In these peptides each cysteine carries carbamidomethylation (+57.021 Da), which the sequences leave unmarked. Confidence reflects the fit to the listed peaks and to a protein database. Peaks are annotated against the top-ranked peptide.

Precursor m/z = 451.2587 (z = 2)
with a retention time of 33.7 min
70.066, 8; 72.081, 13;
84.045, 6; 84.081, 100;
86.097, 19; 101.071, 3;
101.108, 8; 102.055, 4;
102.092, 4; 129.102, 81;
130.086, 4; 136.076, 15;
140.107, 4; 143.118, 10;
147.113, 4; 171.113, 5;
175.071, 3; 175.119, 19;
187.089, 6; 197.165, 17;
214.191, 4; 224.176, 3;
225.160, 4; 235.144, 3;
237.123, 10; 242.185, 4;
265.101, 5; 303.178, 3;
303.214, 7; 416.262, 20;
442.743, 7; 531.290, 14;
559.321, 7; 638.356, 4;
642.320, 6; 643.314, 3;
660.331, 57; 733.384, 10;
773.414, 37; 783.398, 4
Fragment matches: y1 = 175.119, y2 = 303.178, y3 = 416.262, y4 = 531.290, y5 = 660.331, y6 = 773.414, b2 = 242.185, y5-H2O = 642.320, b2-H2O = 224.176, b2-NH3 = 225.160, a1 = 101.108, a2 = 214.191, parent-NH3²⁺ = 442.743, imm E-H2O = 84.045, imm K-NH3 = 84.081, imm L/I = 86.097, imm Q = 101.071, imm E = 102.055
Best match: KIEDLQR [very high]
Mods: none; Molecular formula: C38H68N12O13; Monoisotopic mass: 900.5029 Da; Intensity explained: 58%; Bonds covered: 6 of 6; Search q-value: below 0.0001; Measured neutral mass: 900.503 Da; Order not shown by the fragments: none

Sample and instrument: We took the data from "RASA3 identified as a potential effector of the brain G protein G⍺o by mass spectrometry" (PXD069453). Organism(s): Mus musculus. Proteins were proteolysed with trypsin. Acquired on Q Exactive Plus.